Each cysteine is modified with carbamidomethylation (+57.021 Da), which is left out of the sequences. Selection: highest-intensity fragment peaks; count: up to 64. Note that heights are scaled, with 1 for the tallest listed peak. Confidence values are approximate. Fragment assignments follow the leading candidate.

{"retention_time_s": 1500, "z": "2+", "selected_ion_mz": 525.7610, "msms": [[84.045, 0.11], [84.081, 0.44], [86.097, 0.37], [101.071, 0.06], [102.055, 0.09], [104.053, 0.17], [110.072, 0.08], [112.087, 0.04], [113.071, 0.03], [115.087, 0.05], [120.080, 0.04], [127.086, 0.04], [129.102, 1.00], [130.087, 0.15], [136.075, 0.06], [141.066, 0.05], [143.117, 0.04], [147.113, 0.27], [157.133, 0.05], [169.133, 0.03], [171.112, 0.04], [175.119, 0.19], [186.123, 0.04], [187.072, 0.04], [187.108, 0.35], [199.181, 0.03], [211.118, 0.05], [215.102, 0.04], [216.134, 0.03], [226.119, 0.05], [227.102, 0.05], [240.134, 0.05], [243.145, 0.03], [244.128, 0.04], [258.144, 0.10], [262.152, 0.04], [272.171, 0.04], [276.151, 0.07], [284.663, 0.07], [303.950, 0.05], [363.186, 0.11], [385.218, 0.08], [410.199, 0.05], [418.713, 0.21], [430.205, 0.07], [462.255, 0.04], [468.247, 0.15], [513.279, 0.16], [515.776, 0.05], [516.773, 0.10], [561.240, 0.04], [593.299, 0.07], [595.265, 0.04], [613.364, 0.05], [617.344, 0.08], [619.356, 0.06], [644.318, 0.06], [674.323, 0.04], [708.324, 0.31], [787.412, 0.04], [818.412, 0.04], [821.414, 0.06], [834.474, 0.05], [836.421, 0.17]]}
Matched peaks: 147.113 y1 | 276.151 y2 | 363.186 y3 | 462.255 y4 | 593.299 y5 | 708.324 y6 | 836.421 y7 | 418.713 y7^2+ | 468.247 y8^2+ | 215.102 b2 | 129.102 y1-H2O | 130.087 y1-NH3 | 258.144 y2-H2O | 818.412 y7-H2O | 410.199 y7-NH3^2+ | 187.108 a2 | 84.045 immonium E-H2O | 84.081 immonium K-NH3 | 102.055 immonium E | 104.053 immonium M
Proposed sequence: DVKDMVSEK (firm)
Modified residues: none
Elemental formula: C43H75N11O17S
Monoisotopic mass: 1049.5063 Da
Explained intensity: 59%
Bonds covered: 8 of 8
Protein match: Nebulin (Neb, A0A571BF58)
Location: 5945-5953
Precursor neutral mass: 1049.507 Da
Order not shown by the fragments: none

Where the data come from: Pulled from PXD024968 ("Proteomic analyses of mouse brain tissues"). Sample origin: Mus musculus. Digestion was done with trypsin. Mass spectrometer Q Exactive HF, fragmentation HCD.